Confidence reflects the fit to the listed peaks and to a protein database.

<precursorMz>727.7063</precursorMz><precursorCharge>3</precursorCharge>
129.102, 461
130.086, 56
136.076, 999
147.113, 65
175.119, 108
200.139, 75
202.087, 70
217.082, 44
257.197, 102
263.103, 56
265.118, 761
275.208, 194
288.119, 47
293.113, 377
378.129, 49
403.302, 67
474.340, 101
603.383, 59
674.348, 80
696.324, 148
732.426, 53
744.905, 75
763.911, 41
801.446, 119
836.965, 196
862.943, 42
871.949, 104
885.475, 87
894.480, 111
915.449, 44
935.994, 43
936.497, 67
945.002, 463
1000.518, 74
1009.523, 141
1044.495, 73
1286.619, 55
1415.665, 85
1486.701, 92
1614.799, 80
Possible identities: {"YETDAIQRTEELEEAKKK": "99%"}
Modifications: none | Molecular formula: C93H153N25O35 | Neutral mass: 2180.097 Da | Stretches of unproven order: Q7-L12
Annotated peaks:
imm. Y 136.076
a2 265.118
y16^2 945.002
y1-H2O 129.102
b2 293.113
y14^2 836.965
y2 275.208
y17^2 1009.523
y13^2 801.446
y15^2 894.480
y2-H2O 257.197
y4 474.340
y15-H2O^2 885.475
y12^2 744.905
int AK 200.139
y17-H2O^2 1000.518
y3 403.302
y16-NH3^2 936.497
y1 147.113
y5 603.383
y1-NH3 130.086
y6 732.426
int TDA 288.119
int TD 217.082
y16-H2O^2 935.994

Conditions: Organism of origin: Homo sapiens. Conditions of this sample: clinical group: histologically normal; time: fetal; material: heart; extract: basic reversed-phase peptide fractionation; method: basic reversed-phase fractionation, LTQ Orbitrap Elite; fraction: 01. Protein cleavage by trypsin. Ions fragmented via HCD.